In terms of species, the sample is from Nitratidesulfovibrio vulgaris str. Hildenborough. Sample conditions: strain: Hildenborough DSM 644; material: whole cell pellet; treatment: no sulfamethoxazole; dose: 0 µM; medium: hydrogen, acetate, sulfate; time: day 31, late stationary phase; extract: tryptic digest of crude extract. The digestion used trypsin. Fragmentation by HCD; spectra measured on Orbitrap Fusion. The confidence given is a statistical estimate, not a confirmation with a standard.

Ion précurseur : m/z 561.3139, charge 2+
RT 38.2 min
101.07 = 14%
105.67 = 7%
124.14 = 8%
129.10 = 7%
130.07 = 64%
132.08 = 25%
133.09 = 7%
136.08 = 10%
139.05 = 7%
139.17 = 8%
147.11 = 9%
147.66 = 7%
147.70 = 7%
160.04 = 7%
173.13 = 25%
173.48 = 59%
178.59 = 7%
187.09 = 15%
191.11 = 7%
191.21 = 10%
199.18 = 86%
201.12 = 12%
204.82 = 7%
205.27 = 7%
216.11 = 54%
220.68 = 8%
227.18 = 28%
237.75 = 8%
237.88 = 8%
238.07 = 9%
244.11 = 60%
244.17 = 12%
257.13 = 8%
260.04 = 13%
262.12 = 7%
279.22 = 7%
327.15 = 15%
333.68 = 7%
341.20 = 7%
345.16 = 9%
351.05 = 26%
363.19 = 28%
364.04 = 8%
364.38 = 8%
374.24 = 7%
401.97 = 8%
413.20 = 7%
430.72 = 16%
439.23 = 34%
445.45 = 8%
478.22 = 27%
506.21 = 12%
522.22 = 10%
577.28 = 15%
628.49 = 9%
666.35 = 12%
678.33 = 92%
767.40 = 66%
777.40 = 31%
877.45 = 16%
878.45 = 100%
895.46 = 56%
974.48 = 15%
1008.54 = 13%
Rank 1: LLQTYEQVK
Estimated probability: 0.99
Alternatives: none close
Modifications: none; Chemical formula: C51H84N12O16; Mass error: +0.4 ppm; Matched intensity: 29%; Bond coverage: 6 of 8; Taxon: Nitratidesulfovibrio vulgaris; Observed mass: 1120.613 Da
Fragment assignments:
m/z 199.18: a2
m/z 767.40: y6
m/z 895.46: y7
m/z 439.23: y7-H2O(2+)
m/z 227.18: b2
m/z 877.45: y7-H2O
m/z 101.07: immonium Q
m/z 1008.54: y8
m/z 666.35: y5
m/z 136.08: immonium Y
m/z 522.22: internal QTYE
m/z 147.11: y1
m/z 333.68: y5(2+)
m/z 374.24: y3
m/z 129.10: y1-H2O
Probably mixed in: GWTVTVDTDK/2 at m/z 561.28, with b2 244.11, b3 345.16, y3 363.19, y4 478.22, y5 577.28, y6 678.33, y7 777.40